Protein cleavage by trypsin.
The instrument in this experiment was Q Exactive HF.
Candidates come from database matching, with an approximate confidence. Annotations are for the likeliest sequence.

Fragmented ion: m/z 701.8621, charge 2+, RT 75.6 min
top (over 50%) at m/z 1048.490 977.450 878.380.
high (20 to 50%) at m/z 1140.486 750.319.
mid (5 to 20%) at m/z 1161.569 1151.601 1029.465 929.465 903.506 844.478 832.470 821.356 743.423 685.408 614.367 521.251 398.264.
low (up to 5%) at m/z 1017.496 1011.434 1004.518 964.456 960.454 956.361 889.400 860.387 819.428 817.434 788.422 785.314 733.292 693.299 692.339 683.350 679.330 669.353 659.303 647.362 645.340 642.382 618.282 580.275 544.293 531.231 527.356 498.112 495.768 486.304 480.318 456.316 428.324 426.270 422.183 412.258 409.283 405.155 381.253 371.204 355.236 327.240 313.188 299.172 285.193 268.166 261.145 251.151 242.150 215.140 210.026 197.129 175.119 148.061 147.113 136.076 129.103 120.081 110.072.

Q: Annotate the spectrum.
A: 175.119 [y1 +R], 422.183 [y3 +C[+57.0215]S], 521.251 [y4 +V], 693.299 [y6 +GD], 750.319 [y7 +G], 821.356 [y8 +A], 878.380 [y9 +G], 977.450 [y10 +V], 1048.490 [y11 +A], 1161.569 [y12 +L], 242.150 [b3 +AGL], 355.236 [b4 +L], 426.270 [b5 +A], 405.155 [y3-NH3], 733.292 [y7-NH3], 327.240 [a4], 299.172 [int AVGA]

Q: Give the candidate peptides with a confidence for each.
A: AGLLAVGAGGDVC[+57.0215]SR, 0.99

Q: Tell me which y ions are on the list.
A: y1, y3, y4, y6, y7, y8, y9, y10, y11 and y12.